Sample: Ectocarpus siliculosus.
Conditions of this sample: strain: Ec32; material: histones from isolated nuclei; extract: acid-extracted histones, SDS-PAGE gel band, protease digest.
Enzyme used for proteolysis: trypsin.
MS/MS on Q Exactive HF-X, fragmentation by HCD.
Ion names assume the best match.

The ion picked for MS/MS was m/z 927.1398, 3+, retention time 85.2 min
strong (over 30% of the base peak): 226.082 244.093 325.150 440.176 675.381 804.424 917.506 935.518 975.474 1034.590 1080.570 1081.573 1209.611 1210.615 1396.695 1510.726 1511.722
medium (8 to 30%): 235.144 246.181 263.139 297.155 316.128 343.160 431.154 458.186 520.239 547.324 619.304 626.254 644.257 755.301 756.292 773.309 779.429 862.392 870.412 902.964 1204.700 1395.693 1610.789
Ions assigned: 935.52 [y8] | 917.51 [y8-H2O] | 1034.59 [y9] | 975.47 [b8] | 902.96 [y17²⁺] | 779.43 [y6] | 619.30 [b5] | 343.16 [internal VQD] | 520.24 [b4] | 862.39 [b7] | 235.14 [a2] | 1204.70 [y11] | 263.14 [b2]
Peptide: YVEQVQDIPAGNTC[+57.0215]GLVGVDQYLLK
Probability correct: 90%
Chemical formula: C123H195N31O40S
Mass error: +2.8 ppm
Share of listed intensity explained: 28%
Bond coverage: 9 of 24
Protein's organism: Ectocarpus siliculosus
Order not shown by the fragments: Y1-V2, E3-Q4, Q6-D7, P9-C14, G15-L16, G18-V19, D20-K25